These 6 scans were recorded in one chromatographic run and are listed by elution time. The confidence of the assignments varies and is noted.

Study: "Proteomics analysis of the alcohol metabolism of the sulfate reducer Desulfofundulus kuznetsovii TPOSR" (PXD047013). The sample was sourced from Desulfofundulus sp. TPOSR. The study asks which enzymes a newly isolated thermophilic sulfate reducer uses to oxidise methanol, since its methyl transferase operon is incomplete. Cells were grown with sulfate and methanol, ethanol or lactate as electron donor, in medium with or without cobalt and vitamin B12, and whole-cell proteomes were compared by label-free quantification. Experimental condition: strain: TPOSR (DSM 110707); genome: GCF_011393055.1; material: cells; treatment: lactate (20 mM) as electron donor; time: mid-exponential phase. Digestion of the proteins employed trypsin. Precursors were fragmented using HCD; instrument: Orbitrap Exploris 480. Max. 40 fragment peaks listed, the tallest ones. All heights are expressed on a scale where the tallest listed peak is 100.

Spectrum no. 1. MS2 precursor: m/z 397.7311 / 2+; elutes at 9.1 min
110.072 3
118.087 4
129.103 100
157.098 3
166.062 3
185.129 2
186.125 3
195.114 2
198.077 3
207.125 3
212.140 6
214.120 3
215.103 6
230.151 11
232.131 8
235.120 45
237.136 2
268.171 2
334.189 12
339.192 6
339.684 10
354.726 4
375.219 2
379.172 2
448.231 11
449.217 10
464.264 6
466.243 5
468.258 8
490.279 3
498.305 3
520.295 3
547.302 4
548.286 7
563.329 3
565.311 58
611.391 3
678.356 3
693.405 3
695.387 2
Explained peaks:
212.14  b2-H2O
230.15  b2
490.28  y4-H2O
548.29  y5-NH3
565.31  y5
693.41  y6
Potential peptides:
1) TKGYAVR (85%)
Precursor error: +3.8 ppm; Neutral mass: 793.448 Da

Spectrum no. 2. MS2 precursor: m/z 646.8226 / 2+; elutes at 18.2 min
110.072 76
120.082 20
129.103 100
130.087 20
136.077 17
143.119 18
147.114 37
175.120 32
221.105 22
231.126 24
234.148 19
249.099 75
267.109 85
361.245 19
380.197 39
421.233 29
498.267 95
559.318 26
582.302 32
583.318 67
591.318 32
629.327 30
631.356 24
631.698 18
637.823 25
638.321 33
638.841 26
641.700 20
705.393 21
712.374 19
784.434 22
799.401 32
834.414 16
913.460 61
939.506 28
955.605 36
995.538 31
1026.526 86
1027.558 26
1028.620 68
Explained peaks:
110.07  H immonium
129.10  y1-H2O
130.09  y1-NH3
136.08  Y immonium
147.11  y1
249.10  b2-H2O
267.11  b2
361.25  y3
380.20  b3
582.30  y10^2+
637.82  precursor-H2O^2+
638.32  y5-NH3
712.37  y6
799.40  y7
913.46  y8
1026.53  y9
Potential peptides:
1) EHLNSGYMTLK (99%)
Precursor error: +5.9 ppm; Neutral mass: 1291.631 Da

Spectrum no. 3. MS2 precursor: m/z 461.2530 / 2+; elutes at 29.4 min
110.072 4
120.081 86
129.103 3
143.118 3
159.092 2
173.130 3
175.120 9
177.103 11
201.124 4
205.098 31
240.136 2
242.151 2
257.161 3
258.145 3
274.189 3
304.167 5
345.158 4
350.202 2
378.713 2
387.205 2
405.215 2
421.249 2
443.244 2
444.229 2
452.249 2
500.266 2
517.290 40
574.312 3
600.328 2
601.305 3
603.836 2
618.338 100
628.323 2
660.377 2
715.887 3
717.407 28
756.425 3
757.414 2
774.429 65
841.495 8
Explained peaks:
120.08  F immonium
159.09  W immonium
173.13  int. VT-CO
175.12  y1
177.10  a2
201.12  int. VT
205.10  b2
240.14  int. GVT-H2O
257.16  y2-NH3
258.15  int. GVT
274.19  y2
304.17  b3
345.16  int. TGW
350.20  y6-H2O^2+
378.71  y7-H2O^2+
387.21  b4-H2O
405.22  b4
443.24  y3-NH3
444.23  b5-H2O
452.25  precursor-H2O^2+
500.27  y4-NH3
517.29  y4
600.33  y5-H2O
618.34  y5
717.41  y6
756.43  y7-H2O
774.43  y7
Potential peptides:
1) FGVTGWVR (99%)
Precursor error: +5.0 ppm; Neutral mass: 920.491 Da

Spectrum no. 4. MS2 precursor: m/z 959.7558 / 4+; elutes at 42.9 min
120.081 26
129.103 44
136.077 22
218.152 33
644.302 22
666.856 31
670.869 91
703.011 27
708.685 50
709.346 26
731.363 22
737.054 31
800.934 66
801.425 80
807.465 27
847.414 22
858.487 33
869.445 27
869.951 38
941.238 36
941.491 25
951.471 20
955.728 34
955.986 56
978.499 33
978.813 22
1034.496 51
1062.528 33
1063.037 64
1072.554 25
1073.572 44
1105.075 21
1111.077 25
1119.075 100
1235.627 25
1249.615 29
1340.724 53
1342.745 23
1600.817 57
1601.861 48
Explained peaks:
120.08  F immonium
129.10  y1-H2O
136.08  Y immonium
218.15  y2
644.30  b6
670.87  y12^2+
800.93  y14^2+
807.47  y7
1340.72  y12
1600.82  y14
Potential peptides:
1) SGREVDKFNGLKYELSQNGLPYPAEHVLAYLEAK (60%)
Neutral mass: 3834.994 Da

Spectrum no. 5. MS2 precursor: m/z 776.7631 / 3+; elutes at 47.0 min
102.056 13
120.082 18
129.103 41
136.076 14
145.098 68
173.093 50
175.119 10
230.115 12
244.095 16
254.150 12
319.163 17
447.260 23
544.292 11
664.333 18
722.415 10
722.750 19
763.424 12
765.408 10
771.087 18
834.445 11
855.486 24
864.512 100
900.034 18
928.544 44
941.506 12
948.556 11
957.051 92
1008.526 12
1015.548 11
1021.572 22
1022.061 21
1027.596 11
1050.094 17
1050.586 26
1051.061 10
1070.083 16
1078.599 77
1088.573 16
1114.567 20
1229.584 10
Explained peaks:
102.06  E immonium
120.08  F immonium
129.10  y1-H2O
145.10  a2
173.09  b2
230.12  b3
244.10  int. GGE
319.16  y3
447.26  y4
771.09  precursor-NH3^3+
864.51  y15^2+
900.03  y16^2+
928.54  y17^2+
941.51  b19^2+
957.05  y18^2+
1021.57  y19^2+
1050.09  y20^2+
1070.08  y21-NH3^2+
1078.60  y21^2+
Potential peptides:
1) TAGGEGGAPFIELIRDALIKDGK (90%)
Precursor error: +8.1 ppm; Neutral mass: 2327.267 Da

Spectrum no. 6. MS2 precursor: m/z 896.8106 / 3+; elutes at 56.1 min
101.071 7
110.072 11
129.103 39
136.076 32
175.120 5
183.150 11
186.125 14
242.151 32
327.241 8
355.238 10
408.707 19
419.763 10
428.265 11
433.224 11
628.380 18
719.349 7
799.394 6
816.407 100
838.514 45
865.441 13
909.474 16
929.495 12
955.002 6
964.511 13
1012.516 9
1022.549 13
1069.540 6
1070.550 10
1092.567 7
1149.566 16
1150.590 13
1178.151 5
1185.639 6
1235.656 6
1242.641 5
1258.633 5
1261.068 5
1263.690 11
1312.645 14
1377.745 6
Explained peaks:
101.07  a2
136.08  Y immonium
175.12  y1
242.15  b3
327.24  a4
355.24  b4
408.71  y7^2+
719.35  y6
799.39  y7-NH3
816.41  y7
929.50  y8
1092.57  y9
1149.57  y10
1263.69  b12
1312.65  y11
Potential peptides:
1) GALIPLLQEAQEIYGYLPGEVMQR (90%)
Precursor error: +4.0 ppm; Neutral mass: 2687.410 Da